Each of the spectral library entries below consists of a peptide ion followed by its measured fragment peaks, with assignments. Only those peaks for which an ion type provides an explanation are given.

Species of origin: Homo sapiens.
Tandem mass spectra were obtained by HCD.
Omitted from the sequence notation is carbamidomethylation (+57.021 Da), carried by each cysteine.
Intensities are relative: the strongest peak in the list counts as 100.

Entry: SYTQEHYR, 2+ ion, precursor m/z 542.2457
110.072 2 immonium H
136.076 12 immonium Y
175.119 10 y1
223.108 100 a2
230.113 6 int. TQ
251.102 22 b2
338.182 18 y2
352.149 2 b3
357.668 2 y5-H2O++
358.161 7 y5-NH3++
366.674 2 y5++
408.194 13 y6-H2O++
417.199 29 y6++
462.196 2 b4-H2O
475.241 25 y3
489.721 2 y7-H2O++
496.215 2 int. TQEH
498.729 7 y7++
533.241 16 precursor-H2O++
533.736 3 precursor-NH3++
604.282 32 y4
714.337 2 y5-H2O
715.315 7 y5-NH3
732.343 35 y5
816.365 7 y6-NH3
833.389 86 y6
Confidence: secure, 99%